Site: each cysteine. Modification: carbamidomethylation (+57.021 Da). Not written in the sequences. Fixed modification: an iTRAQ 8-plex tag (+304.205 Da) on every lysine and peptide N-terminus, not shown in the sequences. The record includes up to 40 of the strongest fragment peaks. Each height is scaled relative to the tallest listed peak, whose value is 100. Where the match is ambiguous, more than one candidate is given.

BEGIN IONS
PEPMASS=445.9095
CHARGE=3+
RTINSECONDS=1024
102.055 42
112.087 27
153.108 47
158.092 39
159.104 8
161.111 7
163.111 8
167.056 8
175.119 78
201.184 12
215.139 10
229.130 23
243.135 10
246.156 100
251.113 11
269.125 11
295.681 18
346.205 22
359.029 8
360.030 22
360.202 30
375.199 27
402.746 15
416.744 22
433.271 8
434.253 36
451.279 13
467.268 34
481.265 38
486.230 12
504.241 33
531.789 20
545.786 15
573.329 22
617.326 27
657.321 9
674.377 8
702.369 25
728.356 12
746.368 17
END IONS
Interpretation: ERELEEAR (secure, 99%)
Mods: only the fixed ones; Molecular formula: C48[13C]7H94N17[15N]O20; Calculated monoisotopic mass: 1334.7097 Da; Mass error: -2.3 ppm; Matched intensity: 71%; Order not shown by the fragments: none
Interpreted peaks:
Imm-E: 102.055
Imm-R-NH3: 112.087
y1-NH3: 158.092
y1: 175.119
EL-CO internal: 215.139
y2-NH3: 229.130
EL internal: 243.135
y2: 246.156
b2(2+): 295.681
b3(2+): 360.202
y3: 375.199
b4(2+): 416.744
b1: 434.253
b5(2+): 481.265
y4-H2O: 486.230
y4: 504.241
b6(2+): 545.786
b2-NH3: 573.329
y5: 617.326
b3-NH3: 702.369
y6-H2O: 728.356
y6: 746.368

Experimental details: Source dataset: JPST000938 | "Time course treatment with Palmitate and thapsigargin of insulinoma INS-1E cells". Species of origin: Rattus rattus. The sample: material: INS-1E insulinoma cells; strain: INS-1E. The digestion used trypsin. Spectra were recorded on LTQ Orbitrap Velos using HCD fragmentation.